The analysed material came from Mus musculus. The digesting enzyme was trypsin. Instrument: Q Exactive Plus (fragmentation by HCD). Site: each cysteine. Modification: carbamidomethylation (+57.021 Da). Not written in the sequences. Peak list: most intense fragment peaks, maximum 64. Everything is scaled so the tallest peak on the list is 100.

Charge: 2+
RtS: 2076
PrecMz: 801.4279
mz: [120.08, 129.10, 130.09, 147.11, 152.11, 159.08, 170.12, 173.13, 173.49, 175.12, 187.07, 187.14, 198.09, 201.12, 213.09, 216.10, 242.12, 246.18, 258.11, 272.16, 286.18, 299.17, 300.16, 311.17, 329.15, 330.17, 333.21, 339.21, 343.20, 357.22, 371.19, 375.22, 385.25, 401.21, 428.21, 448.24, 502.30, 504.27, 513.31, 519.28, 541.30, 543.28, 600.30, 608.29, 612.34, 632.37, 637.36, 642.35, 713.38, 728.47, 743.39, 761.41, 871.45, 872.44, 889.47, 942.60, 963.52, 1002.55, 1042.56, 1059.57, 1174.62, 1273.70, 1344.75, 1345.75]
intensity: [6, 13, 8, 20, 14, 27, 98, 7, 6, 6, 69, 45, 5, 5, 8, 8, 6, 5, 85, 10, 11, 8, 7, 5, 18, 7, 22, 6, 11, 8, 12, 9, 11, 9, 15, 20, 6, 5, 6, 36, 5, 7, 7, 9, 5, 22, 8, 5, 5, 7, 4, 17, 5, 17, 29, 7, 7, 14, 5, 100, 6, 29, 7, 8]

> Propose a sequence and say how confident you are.
DAAAK[hydroxyisobutyryl]GIQEIADSVK
Estimated confidence: 0.90

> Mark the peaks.
y1-H2O 129.10, y1-NH3 130.09, y1 147.11, a2 159.08, b2 187.07, y2 246.18, b3 258.11, internal-K[hydroxyisobutyryl]G 272.16, internal-AK[hydroxyisobutyryl] 286.18, internal-GIQ 299.17, internal-IAD 300.16, b4 329.15, y3 333.21, internal-AK[hydroxyisobutyryl]G 343.20, internal-AAK[hydroxyisobutyryl] 357.22, internal-IQE 371.19, internal-K[hydroxyisobutyryl]GI 385.25, y4 448.24, internal-K[hydroxyisobutyryl]GIQ 513.31, y5 519.28, b5 543.28, b6 600.30, y6 632.37, y11^2+ 637.36, b7 713.38, y7-H2O 743.39, y7 761.41, y8-H2O 871.45, y8-NH3 872.44, y8 889.47, y9 1002.55, y10 1059.57, y11 1273.70, y12 1344.75, y12 isotope 1345.75